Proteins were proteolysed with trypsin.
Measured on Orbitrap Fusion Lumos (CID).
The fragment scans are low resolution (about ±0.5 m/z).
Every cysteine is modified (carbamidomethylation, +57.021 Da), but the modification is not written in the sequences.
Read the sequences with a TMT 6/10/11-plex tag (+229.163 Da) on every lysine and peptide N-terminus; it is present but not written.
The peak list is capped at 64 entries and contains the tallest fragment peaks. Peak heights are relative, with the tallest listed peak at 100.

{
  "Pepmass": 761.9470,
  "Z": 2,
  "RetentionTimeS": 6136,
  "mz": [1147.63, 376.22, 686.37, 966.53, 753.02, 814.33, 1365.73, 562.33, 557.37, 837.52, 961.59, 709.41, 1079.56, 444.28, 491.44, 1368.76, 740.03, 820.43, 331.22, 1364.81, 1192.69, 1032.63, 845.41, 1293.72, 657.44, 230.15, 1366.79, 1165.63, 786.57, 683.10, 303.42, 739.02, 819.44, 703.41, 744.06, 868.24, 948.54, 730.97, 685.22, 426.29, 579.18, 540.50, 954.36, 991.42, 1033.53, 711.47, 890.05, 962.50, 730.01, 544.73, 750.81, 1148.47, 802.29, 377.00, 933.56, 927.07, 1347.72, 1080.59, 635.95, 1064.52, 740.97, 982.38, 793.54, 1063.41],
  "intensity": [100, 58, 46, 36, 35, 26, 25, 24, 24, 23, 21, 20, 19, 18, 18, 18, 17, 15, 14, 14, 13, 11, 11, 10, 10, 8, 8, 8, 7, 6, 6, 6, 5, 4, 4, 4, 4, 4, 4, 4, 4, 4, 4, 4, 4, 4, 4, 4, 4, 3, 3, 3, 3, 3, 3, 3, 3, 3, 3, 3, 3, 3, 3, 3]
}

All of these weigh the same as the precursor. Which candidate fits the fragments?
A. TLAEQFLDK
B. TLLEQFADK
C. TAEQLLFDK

B, i.e. TLLEQFADK. Looking at matched b and y ions, we get 9 for A, 17 for B and 6 for C.

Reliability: almost certain
Annotation: b(8) = 1147.63; y(1) = 376.22; b(4) = 686.37; y(6) = 966.53; prec-H2O 2+ = 753.02; y(3) = 562.33; b(3) = 557.37; y(5) = 837.52; b(6) = 961.59; y(4) = 709.41; y(7) = 1079.56; b(2) = 444.28; y(2) = 491.44; y(5)-NH3 = 820.43; b(1) = 331.22; y(8) = 1192.69; b(7) = 1032.63; a(5) = 786.57; y(5)-H2O = 819.44; y(6)-H2O = 948.54; b(2)-H2O = 426.29; b(7) M+1 = 1033.53; b(6) M+1 = 962.50; b(8) M+1 = 1148.47; a(6) = 933.56; y(7) M+1 = 1080.59